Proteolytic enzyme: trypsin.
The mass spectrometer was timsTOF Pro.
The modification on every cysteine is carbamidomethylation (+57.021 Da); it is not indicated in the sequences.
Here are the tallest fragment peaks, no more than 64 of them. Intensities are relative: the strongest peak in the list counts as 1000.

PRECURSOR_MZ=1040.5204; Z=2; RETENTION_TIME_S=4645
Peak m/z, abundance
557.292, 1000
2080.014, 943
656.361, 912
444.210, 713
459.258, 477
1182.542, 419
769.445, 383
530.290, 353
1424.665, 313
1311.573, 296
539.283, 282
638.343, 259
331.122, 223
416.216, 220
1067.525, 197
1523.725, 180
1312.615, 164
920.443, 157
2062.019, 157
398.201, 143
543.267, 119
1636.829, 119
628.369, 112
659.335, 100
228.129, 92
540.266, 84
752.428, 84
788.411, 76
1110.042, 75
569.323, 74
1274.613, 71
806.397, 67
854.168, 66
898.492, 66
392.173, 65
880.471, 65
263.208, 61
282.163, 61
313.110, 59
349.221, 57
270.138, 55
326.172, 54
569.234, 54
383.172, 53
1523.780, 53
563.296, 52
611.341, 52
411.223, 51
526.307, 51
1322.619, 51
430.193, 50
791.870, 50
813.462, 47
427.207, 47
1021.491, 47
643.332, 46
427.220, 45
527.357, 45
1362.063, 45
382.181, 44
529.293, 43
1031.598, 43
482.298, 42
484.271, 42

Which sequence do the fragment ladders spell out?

The precursor ion at m/z 1040.5204 carries charge 2+, so its neutral mass is 2079.026 Da.

The y-ion series, read from the C-terminus, with a start of 19.018 (water plus a proton):
y ion 459.258: +440.240 = a stretch that the mass alone does not identify
y ion 530.290: +71.032 = A
y ion 659.335: +129.045 = E
y ion 806.397: +147.062 = F
y ion 920.443: +114.046 = N
y ion 1067.525: +147.082 = F
y ion 1182.542: +115.017 = D
y ion 1311.573: +129.031 = E
y ion 1424.665: +113.092 = L/I
y ion 1523.725: +99.060 = V
y ion 1636.829: +113.104 = L/I
MH+ minus the last y ion: 443.20 = a stretch that the mass alone does not identify

b ladder, read from the N-terminal end, beginning with a proton (1.007):
b ion 331.122: +330.115 = a stretch that the mass alone does not identify
b ion 444.210: +113.088 = L/I
b ion 557.292: +113.082 = L/I
b ion 656.361: +99.069 = V
b ion 769.445: +113.084 = L/I
b ion 898.492: +129.047 = E
b ion 1274.613: +376.121 = a stretch that the mass alone does not identify

The steps fix {330.115}LLVLEDFNFEA{440.240}, where a mass stands for residues that they leave open. Each L may be isoleucine.

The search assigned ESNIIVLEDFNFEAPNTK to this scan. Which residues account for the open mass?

330.115 Da is ESN, whose residues add up to 330.118.
440.240 Da is PNTK, whose residues add up to 440.238.
Its calculated mass is 2079.016 Da, and the precursor gives 2079.026.

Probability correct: 99%
Fragment assignments: 459.258 y4 | 530.290 y5 | 659.335 y6 | 806.397 y7 | 920.443 y8 | 1067.525 y9 | 1182.542 y10 | 1311.573 y11 | 1424.665 y12 | 1523.725 y13 | 1636.829 y14 | 331.122 b3 | 444.210 b4 | 557.292 b5 | 656.361 b6 | 769.445 b7 | 898.492 b8 | 1274.613 b11 | 313.110 b3-18 | 539.283 b5-18 | 540.266 b5-17 | 638.343 b6-18 | 752.428 b7-17 | 880.471 b8-18 | 416.216 a4 | 529.293 a5 | 628.369 a6 | 2080.014 precursor